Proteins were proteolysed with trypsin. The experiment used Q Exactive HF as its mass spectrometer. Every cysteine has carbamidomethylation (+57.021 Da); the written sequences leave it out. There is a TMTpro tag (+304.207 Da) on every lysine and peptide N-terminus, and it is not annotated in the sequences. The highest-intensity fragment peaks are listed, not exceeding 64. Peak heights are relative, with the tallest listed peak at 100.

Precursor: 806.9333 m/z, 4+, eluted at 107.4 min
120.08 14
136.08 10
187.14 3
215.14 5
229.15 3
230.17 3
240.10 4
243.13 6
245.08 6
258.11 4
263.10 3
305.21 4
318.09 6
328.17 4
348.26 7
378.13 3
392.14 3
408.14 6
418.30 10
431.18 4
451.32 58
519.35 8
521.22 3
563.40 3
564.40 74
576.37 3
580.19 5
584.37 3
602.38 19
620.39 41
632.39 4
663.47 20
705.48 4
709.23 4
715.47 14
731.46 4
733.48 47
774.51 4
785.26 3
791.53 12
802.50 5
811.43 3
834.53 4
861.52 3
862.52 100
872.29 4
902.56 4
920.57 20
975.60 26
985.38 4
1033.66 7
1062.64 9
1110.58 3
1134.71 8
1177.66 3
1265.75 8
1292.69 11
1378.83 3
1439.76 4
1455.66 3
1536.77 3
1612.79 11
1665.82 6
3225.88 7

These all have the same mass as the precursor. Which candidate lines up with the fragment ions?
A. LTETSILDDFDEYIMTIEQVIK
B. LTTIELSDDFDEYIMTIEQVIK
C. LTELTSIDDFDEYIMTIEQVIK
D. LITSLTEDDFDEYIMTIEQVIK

B
Matched b and y ions per candidate: 15 for A, 19 for B, 16 for C and 14 for D.

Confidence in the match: confident
Peak labels: 862.52 = b5; 564.40 = y2; 451.32 = y1; 733.48 = b4; 620.39 = b3; 975.60 = b6; 663.47 = y3; 920.57 = y5; 602.38 = b3-H2O; 120.08 = imm F; 715.47 = b4-H2O; 791.53 = y4; 1292.69 = b9; 136.08 = imm Y; 418.30 = b1; 1062.64 = b7; 519.35 = b2; 1265.75 = y8; 1134.71 = y7; 1033.66 = y6; 243.13 = int. IE; 245.08 = int. DE; 318.09 = int. SDD; 408.14 = int. DEY; 1665.82 = b12-H2O; 215.14 = int. TI; 305.21 = whole tag; 705.48 = a4; 774.51 = y4-NH3; 902.56 = y5-H2O; 431.18 = int. LSDD; 240.10 = int. EQ-H2O; 1439.76 = b10; 834.53 = a5; 258.11 = int. EQ; 1536.77 = b11-H2O; 187.14 = int. TI-CO; 1177.66 = b8; 263.10 = int. DF; 392.14 = int. FDE; 1378.83 = y9; 378.13 = int. DDF; 521.22 = int. DEYI